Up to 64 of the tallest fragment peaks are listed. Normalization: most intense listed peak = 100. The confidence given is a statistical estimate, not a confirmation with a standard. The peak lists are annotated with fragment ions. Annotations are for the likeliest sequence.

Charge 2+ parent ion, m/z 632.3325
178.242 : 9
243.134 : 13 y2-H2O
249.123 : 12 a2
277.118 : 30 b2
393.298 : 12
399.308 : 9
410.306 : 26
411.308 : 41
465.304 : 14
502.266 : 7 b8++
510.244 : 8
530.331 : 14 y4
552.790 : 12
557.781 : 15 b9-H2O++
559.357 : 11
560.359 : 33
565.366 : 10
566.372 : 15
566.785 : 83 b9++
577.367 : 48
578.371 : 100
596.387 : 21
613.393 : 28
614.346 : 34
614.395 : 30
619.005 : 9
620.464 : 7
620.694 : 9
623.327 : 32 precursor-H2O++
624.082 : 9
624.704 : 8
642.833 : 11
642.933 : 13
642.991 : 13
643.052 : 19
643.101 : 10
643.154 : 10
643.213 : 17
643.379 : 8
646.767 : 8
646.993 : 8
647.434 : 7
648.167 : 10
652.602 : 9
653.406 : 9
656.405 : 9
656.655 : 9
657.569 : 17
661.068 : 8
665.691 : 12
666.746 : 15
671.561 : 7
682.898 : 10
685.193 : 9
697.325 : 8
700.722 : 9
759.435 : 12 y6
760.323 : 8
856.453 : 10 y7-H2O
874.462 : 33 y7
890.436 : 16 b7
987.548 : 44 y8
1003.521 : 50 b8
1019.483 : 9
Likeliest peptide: FEIDTQRIEL
Certainty: 99%
Modifications: none
Formula: C56H90N14O19
Calculated mass: 1262.6507 Da
Explained intensity: 32%
Bond coverage: 7 of 9
Taxon: Homo sapiens

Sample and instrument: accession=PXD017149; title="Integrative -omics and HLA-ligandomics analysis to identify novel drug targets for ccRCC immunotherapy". The sample derives from Homo sapiens. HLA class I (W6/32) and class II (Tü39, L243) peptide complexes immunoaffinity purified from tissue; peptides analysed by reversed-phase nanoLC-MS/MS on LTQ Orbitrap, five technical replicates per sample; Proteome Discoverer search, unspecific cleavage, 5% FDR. The sample: material: kidney tumor tissue; clinical group: clear cell renal cell carcinoma. The peptides were analyzed without enzymatic digestion. Data were collected with CID fragmentation on LTQ Orbitrap.